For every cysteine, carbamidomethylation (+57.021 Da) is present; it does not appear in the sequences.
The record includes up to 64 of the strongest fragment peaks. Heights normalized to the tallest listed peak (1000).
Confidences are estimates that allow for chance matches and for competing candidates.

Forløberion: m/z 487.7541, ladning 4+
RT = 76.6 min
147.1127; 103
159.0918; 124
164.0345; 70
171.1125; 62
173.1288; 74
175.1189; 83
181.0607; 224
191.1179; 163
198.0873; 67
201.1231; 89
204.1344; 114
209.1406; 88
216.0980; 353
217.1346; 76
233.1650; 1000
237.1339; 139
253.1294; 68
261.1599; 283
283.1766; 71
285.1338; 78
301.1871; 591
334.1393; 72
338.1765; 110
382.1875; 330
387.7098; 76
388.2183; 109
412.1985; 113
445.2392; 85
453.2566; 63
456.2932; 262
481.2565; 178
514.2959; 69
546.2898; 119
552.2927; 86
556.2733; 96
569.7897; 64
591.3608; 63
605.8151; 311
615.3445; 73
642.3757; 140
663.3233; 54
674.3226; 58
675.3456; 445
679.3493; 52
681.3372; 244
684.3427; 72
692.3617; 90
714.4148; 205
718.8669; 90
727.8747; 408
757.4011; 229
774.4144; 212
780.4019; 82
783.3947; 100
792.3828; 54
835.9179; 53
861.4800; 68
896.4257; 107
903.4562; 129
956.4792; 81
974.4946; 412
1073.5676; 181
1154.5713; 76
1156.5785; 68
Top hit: FLSQPFHVAEVFTGSPGK
Reliability: good
Mods: none
Chemical formula: C92H134N22O25
Error: -0.9 ppm
Intensity explained: 69%
Bond coverage: 8 of 17
Observed mass: 1946.987 Da
Residues whose order the peaks leave open: F1-L2, S3-E10, V11-F12
Peaks accounted for:
y1: 147.1127
internal VA: 171.1125
internal LS-CO: 173.1288
internal SQ-H2O: 198.0873
internal LS: 201.1231
y2: 204.1344
internal HV-CO: 209.1406
internal SQ: 216.0980
a2: 233.1650
internal HV: 237.1339
b2: 261.1599
y3-H2O: 283.1766
internal FH: 285.1338
y3: 301.1871
y7-H2O²⁺: 338.1765
internal PFH: 382.1875
y8-H2O²⁺: 387.7098
y4: 388.2183
y5: 445.2392
internal PFHV: 481.2565
y6: 546.2898
internal PFHVA: 552.2927
b5-NH3: 556.2733
b10-H2O²⁺: 569.7897
y12-H2O²⁺: 605.8151
y7-H2O: 675.3456
y13-H2O²⁺: 679.3493
internal PFHVAE: 681.3372
y14-H2O²⁺: 727.8747
y8-H2O: 774.4144
y16-NH3²⁺: 835.9179
y9-H2O: 903.4562
y10-H2O: 974.4946
y11-H2O: 1073.5676
b10: 1156.5785

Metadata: This sample is of Methylocystis hydrogenophila origin. Experimental condition: strain: SC2; material: cells. Cleavage enzyme: trypsin. Instrument: Q Exactive.